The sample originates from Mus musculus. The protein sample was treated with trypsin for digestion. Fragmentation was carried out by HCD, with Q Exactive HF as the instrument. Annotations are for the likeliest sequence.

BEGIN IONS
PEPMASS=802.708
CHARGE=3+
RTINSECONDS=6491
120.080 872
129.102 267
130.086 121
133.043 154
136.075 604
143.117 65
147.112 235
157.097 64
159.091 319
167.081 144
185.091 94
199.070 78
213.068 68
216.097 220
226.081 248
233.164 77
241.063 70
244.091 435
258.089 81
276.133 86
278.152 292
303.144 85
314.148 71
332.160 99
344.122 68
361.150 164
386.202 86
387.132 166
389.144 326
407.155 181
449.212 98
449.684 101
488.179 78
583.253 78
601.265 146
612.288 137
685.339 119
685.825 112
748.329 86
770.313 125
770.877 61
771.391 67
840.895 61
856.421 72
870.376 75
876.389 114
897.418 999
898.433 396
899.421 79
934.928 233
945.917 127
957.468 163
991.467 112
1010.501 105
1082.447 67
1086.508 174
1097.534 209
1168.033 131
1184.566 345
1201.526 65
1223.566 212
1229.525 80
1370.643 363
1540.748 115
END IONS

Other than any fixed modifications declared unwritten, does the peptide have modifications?
None to report.

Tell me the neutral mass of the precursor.
2405.102 Da, which is the difference m/z − 1.00728 multiplied by 3.

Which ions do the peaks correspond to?
303.144,y2 +HF
685.339,y5 +RPE
897.418,y7 +PD
449.212,y7^2+
1010.501,y8 +I
1097.534,y9 +S
1184.566,y10 +S
1370.643,y11 +W
685.825,y11^2+
1540.748,y13 +GI
770.877,y13^2+
244.091,b2 +EN
407.155,b3 +Y
226.081,b2-H2O
389.144,b3-H2O
216.097,a2
361.150,int WSS
386.202,int SQLG
120.080,imm(F)
136.075,imm(Y)
159.091,imm(W)

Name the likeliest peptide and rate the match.
ENYMSQLGIWSSIPDRPEHF - 0.99

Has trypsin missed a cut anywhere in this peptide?
No missed cleavages.

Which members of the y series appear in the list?
y2, y5, y7, y8, y9, y10, y11 and y13.

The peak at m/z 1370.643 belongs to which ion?
At m/z 1370.643: y11, corresponding to the last 11 residues (WSSIPDRPEHF), charge 1+.